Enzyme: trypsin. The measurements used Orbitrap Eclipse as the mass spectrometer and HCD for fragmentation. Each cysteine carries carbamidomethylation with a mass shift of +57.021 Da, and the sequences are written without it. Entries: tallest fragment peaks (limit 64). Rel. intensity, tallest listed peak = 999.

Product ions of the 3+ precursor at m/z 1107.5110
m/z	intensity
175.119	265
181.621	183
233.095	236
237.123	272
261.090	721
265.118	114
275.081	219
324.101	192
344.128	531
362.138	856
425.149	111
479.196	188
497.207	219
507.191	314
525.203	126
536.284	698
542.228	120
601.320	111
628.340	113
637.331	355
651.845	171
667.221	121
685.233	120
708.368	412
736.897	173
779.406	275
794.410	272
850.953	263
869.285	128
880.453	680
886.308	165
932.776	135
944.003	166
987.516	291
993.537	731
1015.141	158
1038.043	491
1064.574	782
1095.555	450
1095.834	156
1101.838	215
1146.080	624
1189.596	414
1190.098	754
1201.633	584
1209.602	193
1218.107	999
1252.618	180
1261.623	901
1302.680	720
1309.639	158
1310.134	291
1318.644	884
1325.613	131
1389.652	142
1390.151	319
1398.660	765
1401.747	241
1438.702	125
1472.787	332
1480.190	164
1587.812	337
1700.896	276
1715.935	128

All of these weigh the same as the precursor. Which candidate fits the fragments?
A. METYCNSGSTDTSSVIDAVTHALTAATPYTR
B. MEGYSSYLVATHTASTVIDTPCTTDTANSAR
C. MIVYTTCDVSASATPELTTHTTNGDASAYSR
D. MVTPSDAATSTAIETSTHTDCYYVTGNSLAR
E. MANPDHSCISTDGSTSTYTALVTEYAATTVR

A, namely METYCNSGSTDTSSVIDAVTHALTAATPYTR. How many b and y ions match? 35 for A, 2 for B, 1 for C, 1 for D and 1 for E.

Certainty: very high
What each peak is:
- 175.119: y1
- 233.095: a2
- 237.123: internal TY-CO
- 261.090: b2
- 265.118: internal TY
- 275.081: internal CN
- 324.101: internal YC
- 344.128: b3-H2O
- 362.138: b3
- 425.149: internal TYC
- 497.207: a4
- 507.191: b4-H2O
- 525.203: b4
- 536.284: y4
- 601.320: y11²⁺
- 637.331: y5
- 651.845: y12²⁺
- 667.221: b5-H2O
- 685.233: b5
- 708.368: y6
- 736.897: y14²⁺
- 779.406: y7
- 794.410: y15²⁺
- 850.953: y16²⁺
- 869.285: b7-NH3
- 880.453: y8
- 886.308: b7
- 944.003: y18²⁺
- 987.516: y19²⁺
- 993.537: y9
- 1038.043: y20²⁺
- 1064.574: y10
- 1095.555: y21²⁺
- 1101.838: precursor-NH3³⁺
- 1146.080: y22²⁺
- 1189.596: y23²⁺
- 1190.098: y23²⁺ iso1
- 1201.633: y11
- 1209.602: y24-NH3²⁺
- 1218.107: y24²⁺
- 1252.618: y25-H2O²⁺
- 1261.623: y25²⁺
- 1302.680: y12
- 1309.639: y26-H2O²⁺
- 1310.134: y26-NH3²⁺
- 1318.644: y26²⁺
- 1389.652: y27-H2O²⁺
- 1390.151: y27-NH3²⁺
- 1398.660: y27²⁺
- 1401.747: y13
- 1472.787: y14
- 1480.190: y28²⁺
- 1587.812: y15
- 1700.896: y16